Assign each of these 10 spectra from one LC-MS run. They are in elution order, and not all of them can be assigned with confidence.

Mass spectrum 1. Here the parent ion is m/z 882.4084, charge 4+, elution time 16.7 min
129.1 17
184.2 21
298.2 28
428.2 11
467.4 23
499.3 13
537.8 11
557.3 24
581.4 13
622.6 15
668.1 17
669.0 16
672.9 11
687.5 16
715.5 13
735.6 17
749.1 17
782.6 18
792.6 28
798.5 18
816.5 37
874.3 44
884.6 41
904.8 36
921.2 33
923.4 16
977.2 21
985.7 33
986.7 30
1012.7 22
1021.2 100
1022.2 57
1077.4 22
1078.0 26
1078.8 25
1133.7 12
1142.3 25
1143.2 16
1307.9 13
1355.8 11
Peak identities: 735.6 y14^2; 792.6 y15^2; 921.2 y17^2; 985.7 y18^2; 1021.2 y19^2; 1078.0 y20^2; 1142.3 y21^2; 1355.8 y25^2; 428.2 b4; 557.3 b5; 715.5 b7; 816.5 b8; 622.6 b12^2; 129.1 y1-H2O; 798.5 b8-H2O
Peptide matches:
  LEKGESATPSNEEIAEEQNGTANGFSETNSKEK picked at isotope +1 (very low)
  LEKGESATPSNEEIAEEQN[+0.9840]GTANGFSETNSKEK (very low)
  LEKGESATPSNEEIAEEQNGTANGFSETN[+0.9840]SKEK (very low)
  LEKGESATPSNEEIAEEQNGTAN[+0.9840]GFSETNSKEK (very low)

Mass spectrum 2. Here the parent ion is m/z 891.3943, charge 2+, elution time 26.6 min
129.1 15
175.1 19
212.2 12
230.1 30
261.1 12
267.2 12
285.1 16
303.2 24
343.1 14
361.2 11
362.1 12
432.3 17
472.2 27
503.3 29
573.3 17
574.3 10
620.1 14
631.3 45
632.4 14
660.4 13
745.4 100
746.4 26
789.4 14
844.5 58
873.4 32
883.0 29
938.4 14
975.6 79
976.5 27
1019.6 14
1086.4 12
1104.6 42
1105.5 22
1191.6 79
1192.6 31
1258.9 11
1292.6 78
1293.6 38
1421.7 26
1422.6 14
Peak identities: 175.1 y1; 303.2 y2; 432.3 y3; 503.3 y4; 574.3 y5; 631.3 y6; 745.4 y7; 844.5 y8; 975.6 y9; 1104.6 y10; 1191.6 y11; 1292.6 y12; 1421.7 y13; 129.1 b2; 230.1 b3; 361.2 b4; 938.4 b9; 212.2 b3-H2O; 343.1 b4-H2O; 472.2 b5-H2O; 573.3 b6-H2O; 660.4 b7-H2O; 789.4 b8-H2O; 632.4 y6 isotope; 746.4 y7 isotope; 976.5 y9 isotope; 1105.5 y10 isotope; 1192.6 y11 isotope; 1293.6 y12 isotope; 1422.6 y13 isotope
Peptide matches:
  AGTMETSEMVNGAAEQR (high)
Modified residues: none | Calculated mass: 1780.7720 Da | Explained intensity: 85% | Backbone bonds with an ion: 15 of 16 | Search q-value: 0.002 | Species: Mus musculus

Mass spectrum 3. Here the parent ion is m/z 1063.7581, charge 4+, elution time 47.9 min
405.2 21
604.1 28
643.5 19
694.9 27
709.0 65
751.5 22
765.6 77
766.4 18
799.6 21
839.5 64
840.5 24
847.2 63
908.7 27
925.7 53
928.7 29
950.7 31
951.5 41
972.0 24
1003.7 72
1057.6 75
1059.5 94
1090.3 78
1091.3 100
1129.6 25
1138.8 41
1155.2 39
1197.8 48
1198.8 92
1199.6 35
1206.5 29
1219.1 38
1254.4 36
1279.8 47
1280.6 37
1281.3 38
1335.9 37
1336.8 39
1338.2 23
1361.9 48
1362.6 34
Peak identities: 839.5 y7; 751.5 y12^2; 1155.2 y20^2; 1198.8 y21^2; 799.6 y21^3; 1361.9 y23^2; 1206.5 b10; 604.1 b10^2; 709.0 b12^2; 765.6 b13^2; 847.2 b14^2; 928.7 b15^2; 972.0 b16^2; 1091.3 y19^2 or b9; 1219.1 b21^2 or y31^3; 840.5 y7 isotope
Peptide matches:
  IQHSMHYGHDPLLYYSQTAGHILSSQHFYPQHSSQR picked at isotope +1 (fairly high)
Modified residues: none | Calculated mass: 4249.9929 Da | Explained intensity: 43% | Backbone bonds with an ion: 8 of 35 | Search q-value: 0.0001 | Species: Mus musculus

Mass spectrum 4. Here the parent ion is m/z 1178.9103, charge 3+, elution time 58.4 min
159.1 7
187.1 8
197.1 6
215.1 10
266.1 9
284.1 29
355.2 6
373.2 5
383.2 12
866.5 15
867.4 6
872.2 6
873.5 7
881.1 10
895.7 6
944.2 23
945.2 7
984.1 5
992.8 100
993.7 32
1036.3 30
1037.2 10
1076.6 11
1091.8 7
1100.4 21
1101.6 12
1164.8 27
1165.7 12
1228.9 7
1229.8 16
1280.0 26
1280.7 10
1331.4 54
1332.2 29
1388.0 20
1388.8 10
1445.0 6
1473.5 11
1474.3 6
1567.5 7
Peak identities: 866.5 y7; 1076.6 y9; 895.7 y15^2; 944.2 y16^2; 992.8 y17^2; 1036.3 y18^2; 1100.4 y19^2; 1164.8 y20^2; 1228.9 y21^2; 1280.0 y22^2; 1331.4 y23^2; 1388.0 y24^2; 1445.0 y25^2; 1473.5 y26^2; 1567.5 y28^2; 215.1 b2; 873.5 b9; 1229.8 b23^2; 197.1 b2-H2O; 284.1 b3-H2O; 383.2 b4-H2O; 187.1 a2; 373.2 a4; 867.4 y7 isotope
Peptide matches:
  ITSVSTGNLCTEEQSPPPRPEAYPIPTQTYTR picked at isotope +1 (very low)
  ITSVSTGNLCTEEQ[+0.9840]SPPPRPEAYPIPTQTYTR (very low)

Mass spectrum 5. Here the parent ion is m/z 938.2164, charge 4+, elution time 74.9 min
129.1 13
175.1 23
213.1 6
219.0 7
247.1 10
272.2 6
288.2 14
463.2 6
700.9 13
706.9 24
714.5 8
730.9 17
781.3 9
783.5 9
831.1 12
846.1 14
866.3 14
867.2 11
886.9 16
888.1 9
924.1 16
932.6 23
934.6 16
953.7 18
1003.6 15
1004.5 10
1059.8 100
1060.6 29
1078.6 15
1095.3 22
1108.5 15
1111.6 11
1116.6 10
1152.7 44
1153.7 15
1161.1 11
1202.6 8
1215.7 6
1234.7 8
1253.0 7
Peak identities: 463.2 y5; 1234.7 y13; 831.1 y17^2; 866.3 y18^2; 953.7 y20^2; 1059.8 y22^2; 706.9 y22^3; 1095.3 y23^2; 1152.7 y24^2; 1202.6 y25^2; 1253.0 y26^2; 247.1 b2; 1003.6 b9; 1116.6 b10; 129.1 y1-H2O; 288.2 y3-NH3; 219.0 a2; 1004.5 b9 isotope
Peptide matches:
  VFIEETGNLIETVDAPDSSATVPESDRATAAVGTGTK picked at isotope +1 (fairly high)
Modified residues: none | Calculated mass: 3747.8327 Da | Explained intensity: 54% | Backbone bonds with an ion: 13 of 36 | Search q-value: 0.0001 | Species: Mus musculus

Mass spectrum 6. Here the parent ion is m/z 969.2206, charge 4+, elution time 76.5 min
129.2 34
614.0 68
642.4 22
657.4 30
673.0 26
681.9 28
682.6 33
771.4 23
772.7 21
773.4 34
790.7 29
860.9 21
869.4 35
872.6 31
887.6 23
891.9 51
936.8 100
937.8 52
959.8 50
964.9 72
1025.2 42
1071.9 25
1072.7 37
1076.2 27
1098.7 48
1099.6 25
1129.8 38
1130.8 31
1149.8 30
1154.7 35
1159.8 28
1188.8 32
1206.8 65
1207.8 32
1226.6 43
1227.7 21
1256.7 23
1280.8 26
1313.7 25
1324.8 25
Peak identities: 642.4 y5; 771.4 y6; 872.6 y7; 1129.8 y9; 1226.6 y10; 614.0 y10^2; 657.4 y11^2; 1025.2 y17^2; 1098.7 y18^2; 1206.8 y20^2; 1188.8 y31^3; 681.9 b13^2; 1149.8 b21^2; 1280.8 b23^2; 129.2 y1-H2O; 673.0 b13-H2O^2; 1313.7 y11 or y22^2; 964.9 parent-H2O^4; 1130.8 y9 isotope; 1227.7 y10 isotope
Peptide matches:
  VPLPHSILSESSDVCLFTKDEFDSPEQTEGFYKK picked at isotope +1 (fairly high)
Modified residues: none | Calculated mass: 3871.8502 Da | Explained intensity: 51% | Backbone bonds with an ion: 12 of 33 | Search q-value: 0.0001 | Species: Mus musculus

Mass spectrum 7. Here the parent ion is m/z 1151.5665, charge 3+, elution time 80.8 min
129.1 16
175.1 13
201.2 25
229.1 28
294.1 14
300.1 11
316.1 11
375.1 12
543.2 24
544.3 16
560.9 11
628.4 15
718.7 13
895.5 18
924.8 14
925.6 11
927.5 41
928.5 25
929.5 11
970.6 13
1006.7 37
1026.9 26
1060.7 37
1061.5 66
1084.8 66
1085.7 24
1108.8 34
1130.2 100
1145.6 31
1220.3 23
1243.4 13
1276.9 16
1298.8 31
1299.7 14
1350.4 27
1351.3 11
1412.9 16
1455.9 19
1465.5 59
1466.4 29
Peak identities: 175.1 y1; 628.4 y5; 895.5 y8; 560.9 y10^2; 1220.3 y25^2; 1276.9 y26^2; 1350.4 y27^2; 970.6 y29^3; 1026.9 y31^3; 375.1 b4; 543.2 b6; 1412.9 b30^2; 1006.7 y9-NH3; 1145.6 parent-H2O^3
Peptide matches:
  AMGDPAPIFLSDGTAAAQCPMGASAPQPGLPEKVR picked at isotope +1 (fairly high)
Modified residues: none | Calculated mass: 3450.6734 Da | Explained intensity: 28% | Backbone bonds with an ion: 9 of 34 | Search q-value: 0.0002 | Species: Mus musculus

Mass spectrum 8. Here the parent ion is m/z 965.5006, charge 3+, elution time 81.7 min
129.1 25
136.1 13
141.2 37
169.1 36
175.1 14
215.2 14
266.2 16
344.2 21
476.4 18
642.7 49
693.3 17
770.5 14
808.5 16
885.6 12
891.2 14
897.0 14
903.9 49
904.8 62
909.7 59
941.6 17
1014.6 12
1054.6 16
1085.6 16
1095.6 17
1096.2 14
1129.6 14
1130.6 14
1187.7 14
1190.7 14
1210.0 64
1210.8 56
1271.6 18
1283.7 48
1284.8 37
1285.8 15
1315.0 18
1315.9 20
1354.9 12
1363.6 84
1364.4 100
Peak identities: none
Peptide matches: unknown

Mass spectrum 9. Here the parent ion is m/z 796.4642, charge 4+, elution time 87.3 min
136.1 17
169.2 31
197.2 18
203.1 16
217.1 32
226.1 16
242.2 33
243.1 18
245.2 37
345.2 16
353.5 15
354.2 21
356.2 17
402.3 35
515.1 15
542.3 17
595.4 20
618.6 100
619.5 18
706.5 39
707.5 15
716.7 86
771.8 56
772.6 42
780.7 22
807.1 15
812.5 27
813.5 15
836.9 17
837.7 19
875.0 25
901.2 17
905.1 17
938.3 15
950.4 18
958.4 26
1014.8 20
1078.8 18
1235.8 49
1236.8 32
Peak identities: 402.3 y4; 812.5 y8; 1235.8 y12; 618.6 y12^2; 716.7 y14^2; 780.7 y15^2; 901.2 y17^2; 958.4 y18^2; 1014.8 y19^2; 1078.8 y20^2; 875.0 y24^3; 245.2 b2; 542.3 b5-H2O; 217.1 a2; 813.5 y8 isotope; 1236.8 y12 isotope
Peptide matches:
  IMLTTPQQIQLNQLQPVPVVKPTVLPGTK picked at isotope +1 (medium)

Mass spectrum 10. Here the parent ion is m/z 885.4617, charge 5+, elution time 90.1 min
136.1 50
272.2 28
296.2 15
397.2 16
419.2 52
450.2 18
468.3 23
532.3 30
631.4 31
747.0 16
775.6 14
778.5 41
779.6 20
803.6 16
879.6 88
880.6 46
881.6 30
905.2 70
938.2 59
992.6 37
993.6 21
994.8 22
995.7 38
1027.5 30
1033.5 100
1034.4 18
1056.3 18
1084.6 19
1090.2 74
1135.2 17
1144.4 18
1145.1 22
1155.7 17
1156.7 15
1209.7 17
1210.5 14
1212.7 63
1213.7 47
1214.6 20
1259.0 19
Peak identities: 272.2 y2; 419.2 y3; 532.3 y4; 631.4 y5; 778.5 y6; 879.6 y7; 992.6 y8; 1155.7 y9; 1212.7 y10; 296.2 b3; 397.2 b4; 468.3 b5; 1056.3 b19^2; 905.2 b25^3; 938.2 b26^3; 1033.5 b29^3; 450.2 b5-H2O; 136.1 Imm-Y; 779.6 y6 isotope; 880.6 y7 isotope; 993.6 y8 isotope; 1156.7 y9 isotope
Peptide matches:
  ASHTAPQVLFSHREPPLELKDTDAAVGDN[+0.9840]IGYITFVLFPR (very low)
  ASHTAPQVLFSHREPPLELKDTDAAVGDNIGYITFVLFPR picked at isotope +1 (very low)
  ASHTAPQVLFSHR[+0.9840]EPPLELKDTDAAVGDNIGYITFVLFPR (very low)
  ASHTAPQ[+0.9840]VLFSHREPPLELKDTDAAVGDNIGYITFVLFPR (very low)

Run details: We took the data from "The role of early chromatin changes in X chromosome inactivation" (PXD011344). Derived from Mus musculus. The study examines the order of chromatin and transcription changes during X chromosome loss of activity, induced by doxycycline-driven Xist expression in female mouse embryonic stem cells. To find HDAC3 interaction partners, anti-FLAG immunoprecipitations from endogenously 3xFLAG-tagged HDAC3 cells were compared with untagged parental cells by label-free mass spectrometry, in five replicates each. Sample conditions: strain: TX1072 female embryonic stem cell line or derived clone; material: embryonic stem cell nuclear extract; extract: anti-FLAG immunoprecipitation, on-bead digest. Peptides were produced with trypsin as the protease. The fragmentation method was HCD, and the measurements were made on Orbitrap Fusion. Low-resolution MS/MS; allow 0.5 m/z on fragment masses.